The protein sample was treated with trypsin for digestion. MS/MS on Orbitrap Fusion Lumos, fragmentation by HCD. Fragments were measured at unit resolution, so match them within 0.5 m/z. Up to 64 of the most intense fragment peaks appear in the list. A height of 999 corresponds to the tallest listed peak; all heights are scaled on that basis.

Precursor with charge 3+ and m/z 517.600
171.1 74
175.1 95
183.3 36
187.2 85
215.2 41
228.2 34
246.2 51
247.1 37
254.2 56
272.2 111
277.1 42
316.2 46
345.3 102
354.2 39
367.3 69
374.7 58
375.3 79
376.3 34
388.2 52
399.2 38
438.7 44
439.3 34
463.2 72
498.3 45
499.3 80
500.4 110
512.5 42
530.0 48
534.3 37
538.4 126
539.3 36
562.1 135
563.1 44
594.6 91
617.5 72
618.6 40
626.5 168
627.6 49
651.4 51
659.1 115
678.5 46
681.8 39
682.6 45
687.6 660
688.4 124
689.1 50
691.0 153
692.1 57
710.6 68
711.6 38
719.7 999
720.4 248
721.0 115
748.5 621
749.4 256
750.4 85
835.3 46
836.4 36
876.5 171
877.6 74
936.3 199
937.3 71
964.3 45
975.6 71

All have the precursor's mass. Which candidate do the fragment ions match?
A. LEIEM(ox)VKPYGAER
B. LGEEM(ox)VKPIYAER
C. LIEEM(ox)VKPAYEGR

LGEEM(ox)VKPIYAER, candidate B. Count the b and y ions that match: 5 for A, 15 for B and 4 for C.

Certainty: very high
Assigned peaks:
mz,ion
171.1,b2+
175.1,y1+
272.2,a3+
538.4,y4+
539.3,y4+ isotope
562.1,y9++
626.5,y10++
651.4,y5+
691.0,y11++
719.7,y12++
748.5,y6+
749.4,y6+ isotope
876.5,y7+
877.6,y7+ isotope
975.6,y8+